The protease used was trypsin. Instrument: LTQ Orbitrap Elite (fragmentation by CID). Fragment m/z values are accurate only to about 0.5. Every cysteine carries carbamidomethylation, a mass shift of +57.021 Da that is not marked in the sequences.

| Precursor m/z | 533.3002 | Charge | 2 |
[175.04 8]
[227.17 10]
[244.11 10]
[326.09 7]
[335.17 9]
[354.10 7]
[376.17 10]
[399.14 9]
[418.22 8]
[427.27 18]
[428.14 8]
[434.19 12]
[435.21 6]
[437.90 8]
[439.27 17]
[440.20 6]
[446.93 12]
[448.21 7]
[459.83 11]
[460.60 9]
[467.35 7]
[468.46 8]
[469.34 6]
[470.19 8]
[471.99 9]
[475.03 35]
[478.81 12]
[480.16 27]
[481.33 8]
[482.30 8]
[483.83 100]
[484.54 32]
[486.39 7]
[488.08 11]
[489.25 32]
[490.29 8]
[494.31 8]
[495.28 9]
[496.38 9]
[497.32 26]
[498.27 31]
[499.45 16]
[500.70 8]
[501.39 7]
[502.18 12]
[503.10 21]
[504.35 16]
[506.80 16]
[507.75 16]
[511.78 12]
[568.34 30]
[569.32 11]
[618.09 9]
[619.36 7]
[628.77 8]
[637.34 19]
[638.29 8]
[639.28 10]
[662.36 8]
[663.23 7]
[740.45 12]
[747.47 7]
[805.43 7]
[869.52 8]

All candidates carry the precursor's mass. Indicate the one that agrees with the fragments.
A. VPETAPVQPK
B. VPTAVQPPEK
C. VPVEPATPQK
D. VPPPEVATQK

A fits best.

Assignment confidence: very high
Marked peaks: 244.11 y_2 | 568.34 y_5 | 639.28 y_6 | 740.45 y_7 | 869.52 y_8 | 483.83 y_9++ | 326.09 b_3 | 427.27 b_4 | 498.27 b_5 | 227.17 y_2-NH3 | 354.10 y_3-H2O | 475.03 y_9-H2O++ | 805.43 b_8-NH3 | 399.14 a_4 | 470.19 a_5 | 569.32 y_5 13C